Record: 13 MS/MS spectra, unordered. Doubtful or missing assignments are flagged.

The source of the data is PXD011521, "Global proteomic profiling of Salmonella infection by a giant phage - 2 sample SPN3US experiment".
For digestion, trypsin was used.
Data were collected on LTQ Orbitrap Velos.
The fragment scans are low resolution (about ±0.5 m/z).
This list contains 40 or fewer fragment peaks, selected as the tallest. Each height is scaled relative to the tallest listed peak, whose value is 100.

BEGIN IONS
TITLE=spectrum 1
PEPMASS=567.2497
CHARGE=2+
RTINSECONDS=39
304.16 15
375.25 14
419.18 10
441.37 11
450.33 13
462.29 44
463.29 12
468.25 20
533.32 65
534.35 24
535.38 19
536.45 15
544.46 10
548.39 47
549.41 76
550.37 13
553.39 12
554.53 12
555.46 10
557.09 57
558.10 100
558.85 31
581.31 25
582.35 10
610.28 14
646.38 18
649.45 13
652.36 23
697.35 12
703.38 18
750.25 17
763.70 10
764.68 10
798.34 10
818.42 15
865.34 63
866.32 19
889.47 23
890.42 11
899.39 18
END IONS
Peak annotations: {"y2 +ER": 304.16, "y3 +D": 419.18, "y5 +DD": 649.45, "y6 +T": 750.25, "y7 +D": 865.34, "b6-H2O": 697.35, "precursor-H2O++": 558.10, "y7 iso1": 866.32}
Top candidate: (ac)-LLDTDDDER
Assignment confidence: 80%

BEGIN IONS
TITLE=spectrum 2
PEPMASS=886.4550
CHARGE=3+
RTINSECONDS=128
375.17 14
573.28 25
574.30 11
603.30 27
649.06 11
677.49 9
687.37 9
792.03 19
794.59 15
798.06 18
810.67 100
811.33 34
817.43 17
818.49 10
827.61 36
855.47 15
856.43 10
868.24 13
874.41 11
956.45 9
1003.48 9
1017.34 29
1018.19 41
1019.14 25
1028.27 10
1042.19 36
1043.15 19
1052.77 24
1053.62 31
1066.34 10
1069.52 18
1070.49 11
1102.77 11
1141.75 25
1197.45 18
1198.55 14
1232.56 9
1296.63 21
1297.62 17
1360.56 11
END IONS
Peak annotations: {"y3 +DLK": 375.17, "y5 +DI": 603.30, "y7 +TI": 817.43, "y9 +GE": 1003.48, "y11 +ND": 1232.56, "y13 +GA": 1360.56, "y15++ +QV": 794.59, "b8": 855.47, "b9 +T": 956.45, "b10 +I": 1069.52, "b11 +Q": 1197.45, "b12 +V": 1296.63, "b12++": 649.06, "b13++ +G": 677.49, "b16++ +AND": 827.61, "b22++": 1141.75, "y7 iso1": 818.49, "b8 iso1": 856.43, "b10 iso1": 1070.49, "b11 iso1": 1198.55, "b12 iso1": 1297.62}
Top candidate: VLAQDNTLTIQVGANDGETIDIDLK as its M+1 isotope
Assignment confidence: 85%
Elemental formula: C113H190N30O43 | Calculated mass: 2655.3603 Da | Share of listed intensity explained: 41%

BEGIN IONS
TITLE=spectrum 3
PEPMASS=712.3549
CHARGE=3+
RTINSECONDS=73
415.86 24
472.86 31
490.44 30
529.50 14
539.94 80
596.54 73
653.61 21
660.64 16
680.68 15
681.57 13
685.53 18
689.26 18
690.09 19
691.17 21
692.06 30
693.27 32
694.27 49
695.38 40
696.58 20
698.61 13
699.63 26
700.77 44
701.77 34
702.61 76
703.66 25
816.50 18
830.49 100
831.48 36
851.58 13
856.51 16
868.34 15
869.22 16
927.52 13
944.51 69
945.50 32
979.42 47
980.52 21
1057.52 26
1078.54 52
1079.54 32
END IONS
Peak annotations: {"y7": 830.49, "y7++": 415.86, "y8 +N": 944.51, "y8++": 472.86, "y9 +L": 1057.52, "y9++": 529.50, "y11++ +YV": 660.64, "b8": 979.42, "b8++": 490.44, "b9 +V": 1078.54, "b9++": 539.94, "b10++ +L": 596.54, "b11++ +N": 653.61, "y8-NH3": 927.52, "b7 or b14++": 816.50, "y7 iso1": 831.48, "y8 iso1": 945.50, "b8 iso1": 980.52, "b9 iso1": 1079.54}
Top candidate: (+26)-VGYINDQYVLNPTQDELK
Assignment confidence: 25%

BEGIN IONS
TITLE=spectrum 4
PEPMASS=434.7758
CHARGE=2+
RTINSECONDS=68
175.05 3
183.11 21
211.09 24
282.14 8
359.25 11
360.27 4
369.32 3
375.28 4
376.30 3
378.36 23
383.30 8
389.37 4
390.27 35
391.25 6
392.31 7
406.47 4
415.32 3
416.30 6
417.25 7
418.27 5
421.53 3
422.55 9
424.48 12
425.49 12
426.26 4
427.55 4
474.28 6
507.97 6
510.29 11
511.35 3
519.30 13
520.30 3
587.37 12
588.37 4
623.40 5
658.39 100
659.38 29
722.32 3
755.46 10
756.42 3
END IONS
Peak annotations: none made
Top candidate: none found

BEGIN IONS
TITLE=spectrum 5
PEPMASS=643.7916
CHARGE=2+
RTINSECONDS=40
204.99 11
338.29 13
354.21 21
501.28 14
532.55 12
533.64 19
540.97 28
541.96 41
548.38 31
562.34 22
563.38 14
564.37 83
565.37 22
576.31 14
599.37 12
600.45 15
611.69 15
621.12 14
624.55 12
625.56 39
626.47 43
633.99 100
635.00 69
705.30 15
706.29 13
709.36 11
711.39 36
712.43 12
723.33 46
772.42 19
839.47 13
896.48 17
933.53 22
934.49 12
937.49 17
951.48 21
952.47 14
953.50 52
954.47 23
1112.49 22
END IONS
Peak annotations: {"y2 +YR": 338.29, "y4 +P(ox)L": 564.37, "y5 +M(ox)": 711.39, "y6 +Q": 839.47, "y7 +G": 896.48, "y8 +G": 953.50, "y9++ +E": 541.96, "b2 +GF": 204.99, "b6": 576.31, "b7 +M(ox)": 723.33, "b10 +P(ox)LY": 1112.49, "b7-H2O": 705.30, "y4 iso1": 565.37, "y5 iso1": 712.43, "y8 iso1": 954.47}
Top candidate: GFEGGQM(ox)P(ox)LYR
Assignment confidence: 65%

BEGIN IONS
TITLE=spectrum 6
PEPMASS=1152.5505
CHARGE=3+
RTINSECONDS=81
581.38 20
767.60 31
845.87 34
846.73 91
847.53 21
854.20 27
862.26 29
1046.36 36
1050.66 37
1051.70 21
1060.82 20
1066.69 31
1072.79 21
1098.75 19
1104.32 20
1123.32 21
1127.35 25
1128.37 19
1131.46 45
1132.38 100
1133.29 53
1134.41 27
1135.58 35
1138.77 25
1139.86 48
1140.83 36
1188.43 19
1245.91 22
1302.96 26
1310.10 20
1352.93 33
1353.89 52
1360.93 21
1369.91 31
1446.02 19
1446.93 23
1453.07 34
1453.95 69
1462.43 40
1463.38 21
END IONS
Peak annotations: {"y5": 581.38, "y7 +SV": 767.60, "y10 +GLL": 1050.66, "y16++": 845.87, "y22++": 1131.46, "y23++ +I": 1188.43, "y26++ +TNN": 1352.93, "y10 iso1": 1051.70}
Top candidate: LEYQW(diox)TNNIGDANTIGTRPDNGLLSVGVSYR
Assignment confidence: 30%

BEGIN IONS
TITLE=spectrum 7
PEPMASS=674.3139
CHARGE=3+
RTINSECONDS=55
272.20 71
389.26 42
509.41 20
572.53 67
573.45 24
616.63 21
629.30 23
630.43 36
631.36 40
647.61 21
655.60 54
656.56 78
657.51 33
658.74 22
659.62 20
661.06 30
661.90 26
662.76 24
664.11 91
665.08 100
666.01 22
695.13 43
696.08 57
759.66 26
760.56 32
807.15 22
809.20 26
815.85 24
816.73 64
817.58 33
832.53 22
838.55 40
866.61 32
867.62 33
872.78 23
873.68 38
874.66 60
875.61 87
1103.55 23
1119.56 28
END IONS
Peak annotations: {"y2 +PR": 272.20, "y9": 1119.56, "y12++ +P(ox)GT": 696.08, "y13++ +E": 760.56, "y14++ +L": 816.73, "y15++ +I": 873.68, "b3 +C(cam)DI": 389.26, "b5 +LE": 631.36, "b10++": 572.53, "b15++": 875.61, "b14-H2O++": 809.20, "b15-H2O++": 866.61}
Top candidate: C(cam)DILEP(ox)GTLQGYDRDPR
Assignment confidence: 45%

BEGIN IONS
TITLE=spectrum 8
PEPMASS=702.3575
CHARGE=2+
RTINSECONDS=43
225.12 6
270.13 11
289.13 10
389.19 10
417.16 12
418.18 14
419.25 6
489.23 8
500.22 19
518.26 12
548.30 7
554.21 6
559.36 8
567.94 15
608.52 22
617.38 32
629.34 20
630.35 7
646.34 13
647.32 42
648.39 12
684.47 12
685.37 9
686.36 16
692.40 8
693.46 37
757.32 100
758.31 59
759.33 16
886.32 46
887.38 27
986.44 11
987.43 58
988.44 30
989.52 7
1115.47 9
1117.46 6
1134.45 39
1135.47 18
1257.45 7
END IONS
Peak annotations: {"y3 +AAK": 289.13, "y4 +E": 418.18, "y5 +A": 489.23, "y8 +GPN(deam)": 758.31, "y9 +Q": 886.32, "y10 +T": 987.43, "y11 +F": 1134.45, "y11++": 567.94, "y12++ +V": 617.38, "b3 +VAV": 270.13, "b4 +F": 417.16, "b5 +T": 518.26, "b6 +Q": 646.34, "b10": 986.44, "b11 +E": 1115.47, "b13 +AA": 1257.45, "y11-NH3": 1117.46, "b5-H2O": 500.22, "b6-NH3": 629.34, "b7-NH3": 686.36, "a4": 389.19, "precursor-H2O++": 693.46, "b6-NH3 iso1": 630.35, "y8 iso1": 759.33, "y9 iso1": 887.38, "y10 iso1": 988.44, "y11 iso1": 1135.47}
Top candidate: VAVFTQGPN(deam)AEAAK
Assignment confidence: 55%
Other contenders: VAVFTQ(deam)GPNAEAAK (40%)

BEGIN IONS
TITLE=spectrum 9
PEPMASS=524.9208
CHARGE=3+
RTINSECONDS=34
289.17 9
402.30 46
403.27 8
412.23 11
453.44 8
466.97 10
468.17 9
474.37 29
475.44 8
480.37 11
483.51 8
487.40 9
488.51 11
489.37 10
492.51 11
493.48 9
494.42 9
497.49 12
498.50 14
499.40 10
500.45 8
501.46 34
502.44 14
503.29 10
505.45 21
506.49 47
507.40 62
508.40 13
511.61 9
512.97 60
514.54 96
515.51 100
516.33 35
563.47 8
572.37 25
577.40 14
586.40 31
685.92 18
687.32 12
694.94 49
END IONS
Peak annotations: {"y2 +NR": 289.17, "y3 +I": 402.30, "y4 +L": 515.51, "y5 +G": 572.37, "y6 +N(deam)": 687.32, "y13++": 694.94, "b12++": 586.40, "b10++ or y14+++": 501.46, "y3 iso1": 403.27, "y4 iso1": 516.33}
Top candidate: AISSHDSSTN(deam)GLINR
Assignment confidence: 60%

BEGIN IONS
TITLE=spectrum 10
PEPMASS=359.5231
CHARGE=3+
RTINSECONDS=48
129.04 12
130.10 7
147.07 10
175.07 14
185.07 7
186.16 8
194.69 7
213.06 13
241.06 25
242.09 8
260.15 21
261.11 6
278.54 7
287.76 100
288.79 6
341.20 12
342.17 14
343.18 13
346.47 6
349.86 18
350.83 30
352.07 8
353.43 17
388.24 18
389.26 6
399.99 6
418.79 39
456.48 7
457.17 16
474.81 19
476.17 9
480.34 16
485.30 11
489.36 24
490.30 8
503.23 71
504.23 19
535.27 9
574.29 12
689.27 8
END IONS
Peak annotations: {"y1 +K": 147.07, "y2 +L": 260.15, "y3 +K": 388.24, "y4 +D": 503.23, "y7++ +FDA": 418.79, "y8++ +D": 476.17, "b2 +(+26)-VD": 241.06, "y1-H2O": 129.04, "a2": 213.06, "y5++ or b5++": 287.76, "y5 or b5": 574.29, "b6 or y6": 689.27, "y3 iso1": 389.26, "y4 iso1": 504.23}
Top candidate: (+26)-VDFDADKLK
Assignment confidence: 85%
Calculated mass: 1075.5550 Da | Mass error: -7.0 ppm | Share of listed intensity explained: 55% | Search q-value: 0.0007

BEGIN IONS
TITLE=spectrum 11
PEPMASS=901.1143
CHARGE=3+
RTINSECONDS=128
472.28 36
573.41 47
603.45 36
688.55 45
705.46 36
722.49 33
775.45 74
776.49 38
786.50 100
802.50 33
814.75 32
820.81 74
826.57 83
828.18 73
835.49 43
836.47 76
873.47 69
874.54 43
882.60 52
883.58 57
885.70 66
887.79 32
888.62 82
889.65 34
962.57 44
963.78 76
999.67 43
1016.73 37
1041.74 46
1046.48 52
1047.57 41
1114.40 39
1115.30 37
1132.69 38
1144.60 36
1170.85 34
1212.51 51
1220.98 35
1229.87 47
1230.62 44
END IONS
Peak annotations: {"y5": 573.41, "y6 +D": 688.55, "y7 +S": 775.45, "y8 +L": 888.62, "y9 +Q": 1016.73, "y10 +Q": 1144.60, "y15++": 828.18, "y16++ +D": 885.70, "y18++ +DL": 999.67, "b10": 1046.48, "b18++": 963.78, "b21++ +SDV": 1114.40, "b22++ +L": 1170.85, "y7 iso1": 776.49, "y8 iso1": 889.65, "b10 iso1": 1047.57}
Top candidate: GNLGFLTDLDPDNALQQLSDVLEGR as its M+1 isotope
Assignment confidence: 70%
Other contenders: GN(deam)LGFLTDLDPDNALQQLSDVLEGR (15%); GNLGFLTDLDPDN(deam)ALQQLSDVLEGR (5%)

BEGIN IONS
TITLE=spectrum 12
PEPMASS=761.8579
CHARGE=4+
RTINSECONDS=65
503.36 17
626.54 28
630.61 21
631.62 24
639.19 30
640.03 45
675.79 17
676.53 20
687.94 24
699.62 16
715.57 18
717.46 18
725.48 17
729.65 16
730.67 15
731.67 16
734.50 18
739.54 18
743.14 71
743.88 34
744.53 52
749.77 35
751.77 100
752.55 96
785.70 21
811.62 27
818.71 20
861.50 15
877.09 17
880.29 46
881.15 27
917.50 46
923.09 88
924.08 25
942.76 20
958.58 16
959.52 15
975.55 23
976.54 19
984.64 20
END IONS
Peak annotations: {"y14++": 811.62, "y15++ +M": 877.09, "y17++ +SQ": 984.64, "y24+++": 880.29, "y25+++ +Q": 923.09, "b8": 861.50}
Top candidate: YIQGQVTADVSQMTEQQHLLAAHC(cam)DAK as its M+2 isotope
Assignment confidence: 30%
Other contenders: YIQGQVTADVSQ(deam)MTEQQHLLAAHC(cam)DAK as its M+1 isotope (20%); YIQGQVTADVSQMTEQ(deam)QHLLAAHC(cam)DAK as its M+1 isotope (10%); YIQGQVTADVSQMTEQQ(deam)HLLAAHC(cam)DAK as its M+1 isotope (10%)

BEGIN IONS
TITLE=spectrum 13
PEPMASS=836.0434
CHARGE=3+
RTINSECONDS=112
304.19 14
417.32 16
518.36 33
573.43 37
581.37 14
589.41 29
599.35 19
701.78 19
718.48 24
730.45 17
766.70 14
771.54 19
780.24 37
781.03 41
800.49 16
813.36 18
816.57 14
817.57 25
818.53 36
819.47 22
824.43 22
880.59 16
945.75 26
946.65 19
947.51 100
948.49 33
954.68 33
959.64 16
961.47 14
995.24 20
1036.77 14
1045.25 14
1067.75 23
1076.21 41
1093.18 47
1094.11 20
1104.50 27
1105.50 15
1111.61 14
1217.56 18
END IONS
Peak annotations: {"y2 +ER": 304.19, "y3 +I": 417.32, "y4 +T": 518.36, "y5 +A": 589.41, "y6 +E": 718.48, "y8 +ND": 947.51, "y12++": 701.78, "y16++": 954.68, "y18++ +GW": 1076.21, "y19++ +A": 1111.61, "b5": 599.35, "b6 +M": 730.45, "b9 +C(cam)DV": 1104.50, "b10 +L": 1217.56, "b13++ +DNI": 780.24, "b16++ +NDE": 959.64, "b17++ +A": 995.24, "b5-H2O": 581.37, "b13-H2O++": 771.54, "b19-H2O++": 1093.18, "y8 iso1": 948.49, "b9 iso1": 1105.50}
Top candidate: (ac)-ELAGWMC(cam)DVLDNINDEATIER
Assignment confidence: 85%
Elemental formula: C105H164N28O39S2 | Calculated mass: 2505.1152 Da | Mass error: -2.7 ppm | Share of listed intensity explained: 61% | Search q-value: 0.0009